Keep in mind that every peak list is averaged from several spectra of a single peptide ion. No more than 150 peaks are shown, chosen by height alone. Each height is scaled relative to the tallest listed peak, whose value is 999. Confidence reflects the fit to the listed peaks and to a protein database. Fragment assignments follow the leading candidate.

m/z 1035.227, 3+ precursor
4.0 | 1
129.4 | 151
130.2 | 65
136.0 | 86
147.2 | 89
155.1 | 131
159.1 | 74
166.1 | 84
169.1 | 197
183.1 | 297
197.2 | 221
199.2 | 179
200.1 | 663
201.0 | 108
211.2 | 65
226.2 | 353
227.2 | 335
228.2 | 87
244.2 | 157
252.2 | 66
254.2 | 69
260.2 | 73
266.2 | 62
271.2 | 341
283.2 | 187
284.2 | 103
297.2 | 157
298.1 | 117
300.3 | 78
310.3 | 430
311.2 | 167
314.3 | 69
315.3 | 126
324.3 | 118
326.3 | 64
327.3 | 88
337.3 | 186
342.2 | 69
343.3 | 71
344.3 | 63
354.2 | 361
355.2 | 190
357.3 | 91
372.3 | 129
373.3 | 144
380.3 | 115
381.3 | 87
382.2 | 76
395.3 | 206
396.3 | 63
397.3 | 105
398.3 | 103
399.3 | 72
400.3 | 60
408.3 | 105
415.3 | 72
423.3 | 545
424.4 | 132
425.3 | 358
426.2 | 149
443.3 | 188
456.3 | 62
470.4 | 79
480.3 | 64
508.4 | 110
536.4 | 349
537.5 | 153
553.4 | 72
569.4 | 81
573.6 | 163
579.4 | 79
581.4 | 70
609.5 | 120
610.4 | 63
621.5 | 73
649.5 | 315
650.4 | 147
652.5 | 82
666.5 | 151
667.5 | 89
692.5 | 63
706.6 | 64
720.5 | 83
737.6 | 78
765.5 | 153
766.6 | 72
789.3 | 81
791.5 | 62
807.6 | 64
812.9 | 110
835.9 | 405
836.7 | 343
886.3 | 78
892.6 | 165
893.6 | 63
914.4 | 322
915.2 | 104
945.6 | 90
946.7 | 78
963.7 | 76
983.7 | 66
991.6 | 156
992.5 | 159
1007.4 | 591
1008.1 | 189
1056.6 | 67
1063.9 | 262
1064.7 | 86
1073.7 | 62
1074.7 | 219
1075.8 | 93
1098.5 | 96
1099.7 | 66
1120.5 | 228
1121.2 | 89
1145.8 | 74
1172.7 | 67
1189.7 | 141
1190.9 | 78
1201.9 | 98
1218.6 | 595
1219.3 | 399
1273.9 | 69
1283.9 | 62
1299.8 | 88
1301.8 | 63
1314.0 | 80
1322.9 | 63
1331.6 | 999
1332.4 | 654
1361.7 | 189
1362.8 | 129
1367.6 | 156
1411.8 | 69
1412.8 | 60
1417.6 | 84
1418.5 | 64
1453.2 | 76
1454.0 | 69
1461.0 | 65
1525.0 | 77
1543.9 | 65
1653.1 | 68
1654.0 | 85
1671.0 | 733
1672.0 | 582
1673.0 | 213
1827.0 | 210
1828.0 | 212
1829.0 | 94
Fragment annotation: 147.2 y1; 159.1 W immonium; 183.1 b2-NH3; 200.1 b2; 254.2 b3-NH3; 260.2 y2; 271.2 b3; 354.2 b4-H2O; 372.3 b4; 373.3 y3; 395.3 y7++; 415.3 a5; 425.3 b5-H2O; 443.3 b5; 573.6 y5; 789.3 y7; 835.9 y15++; 914.4 y17++; 945.6 y8; 1007.4 y18++; 1063.9 y19++; 1073.7 b11-H2O; 1074.7 y9; 1075.8 y9 13C; 1120.5 y20++; 1172.7 y10-NH3; 1189.7 y10; 1190.9 y10 13C; 1218.6 y22++; 1273.9 y23-H2O++; 1331.6 y24++; 1361.7 y12; 1362.8 y12 13C; 1417.6 y26++; 1453.2 y27++; 1461.0 y13; 1671.0 y15; 1672.0 y15 13C; 1827.0 y17; 1828.0 y17 13C
Call: AQATAPEPVLIWGVPLVGDDERTDTVLLK
P(correct): 99%
Runners-up: none in contention
Mods: none
Matched intensity: 42%

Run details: Organism: Zea mays. Fragmentation by HCD. Fragment m/z values are accurate only to about 0.5.